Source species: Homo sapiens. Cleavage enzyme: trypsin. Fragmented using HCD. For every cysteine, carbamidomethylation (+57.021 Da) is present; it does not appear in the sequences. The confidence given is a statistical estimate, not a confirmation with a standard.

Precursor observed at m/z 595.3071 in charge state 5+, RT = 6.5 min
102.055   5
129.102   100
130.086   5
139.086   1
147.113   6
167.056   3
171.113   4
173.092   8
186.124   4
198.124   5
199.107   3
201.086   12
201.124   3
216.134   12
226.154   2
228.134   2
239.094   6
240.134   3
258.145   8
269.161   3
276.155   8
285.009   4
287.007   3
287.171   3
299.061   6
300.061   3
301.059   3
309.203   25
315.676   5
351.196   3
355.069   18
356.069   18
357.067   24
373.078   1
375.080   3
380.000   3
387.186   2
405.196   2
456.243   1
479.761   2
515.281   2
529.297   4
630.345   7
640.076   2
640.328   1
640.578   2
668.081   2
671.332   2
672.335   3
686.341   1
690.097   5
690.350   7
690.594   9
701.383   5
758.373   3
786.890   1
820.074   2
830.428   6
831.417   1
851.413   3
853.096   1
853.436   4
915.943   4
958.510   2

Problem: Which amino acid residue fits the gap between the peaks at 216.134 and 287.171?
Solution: Between the peaks lies a gap of 71.037, matching alanine (A), for which the residue mass is 71.037.

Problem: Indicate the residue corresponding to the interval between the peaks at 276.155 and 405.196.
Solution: Gap: 129.041 | Match: glutamate (E) | Residue mass: 129.043

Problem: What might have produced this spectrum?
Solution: SKAEVGKGEQKEEEEKEVKEAPKEEK, probability 99%

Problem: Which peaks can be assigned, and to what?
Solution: 102.055 imm E; 129.102 y1-H2O; 130.086 y1-NH3; 147.113 y1; 198.124 b2-H2O; 199.107 b2-NH3; 216.134 b2; 258.145 b5^2; 269.161 b3-H2O; 276.155 y2; 287.171 b3; 315.676 y5^2; 351.196 y6^2; 387.186 y3-H2O; 405.196 y3; 479.761 y8^2; 515.281 b5; 529.297 y9^2; 630.345 y5; 672.335 b18^3; 701.383 y6; 758.373 y19^3; 820.074 y21^3; 830.428 y7; 853.096 y22^3; 915.943 y15^2; 958.510 y8

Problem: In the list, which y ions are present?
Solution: y1, y2, y3, y5, y6, y7, y8, y9, y15, y19, y21 and y22.